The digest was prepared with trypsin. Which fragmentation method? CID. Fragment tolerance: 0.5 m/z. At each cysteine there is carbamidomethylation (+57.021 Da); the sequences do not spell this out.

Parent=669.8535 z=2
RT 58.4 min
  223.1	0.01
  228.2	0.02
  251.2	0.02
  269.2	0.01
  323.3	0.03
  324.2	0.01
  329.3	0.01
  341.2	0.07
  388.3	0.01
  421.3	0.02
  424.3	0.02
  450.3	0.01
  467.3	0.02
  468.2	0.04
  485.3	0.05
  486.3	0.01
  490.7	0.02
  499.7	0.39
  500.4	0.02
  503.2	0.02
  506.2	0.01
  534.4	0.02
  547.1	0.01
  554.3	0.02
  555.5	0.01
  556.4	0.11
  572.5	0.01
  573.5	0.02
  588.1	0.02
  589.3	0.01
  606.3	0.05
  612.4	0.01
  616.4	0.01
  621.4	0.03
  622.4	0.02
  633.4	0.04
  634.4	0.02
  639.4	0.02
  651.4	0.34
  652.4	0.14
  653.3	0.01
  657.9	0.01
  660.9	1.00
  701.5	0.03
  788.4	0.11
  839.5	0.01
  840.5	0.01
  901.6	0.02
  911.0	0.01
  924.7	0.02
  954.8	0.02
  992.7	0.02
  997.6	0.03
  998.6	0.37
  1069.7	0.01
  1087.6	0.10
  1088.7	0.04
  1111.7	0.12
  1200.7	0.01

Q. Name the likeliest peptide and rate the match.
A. QVLPLSQEDSSK[Label:13C(6)15N(2)]
Confidence: 0.99

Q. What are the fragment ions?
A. b3-H2O 323.3, b3 341.2, b4-NH3 421.3, y9^2 499.7, y10^2 or y5-NH3 556.4, b6-NH3 621.4, p-H2O^2 660.9, y6 701.5, y7 788.4, y8 901.6, y9 998.6, y10 1111.7

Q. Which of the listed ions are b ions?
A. b3.

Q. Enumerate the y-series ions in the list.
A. y6, y7, y8, y9 and y10.

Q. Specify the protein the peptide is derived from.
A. ATP synthase gamma chain (atpG, A6QIU8), residues 187 to 198.

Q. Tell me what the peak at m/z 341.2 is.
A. m/z 341.2 represents b3, namely the first 3 residues (QVL), charge 1+.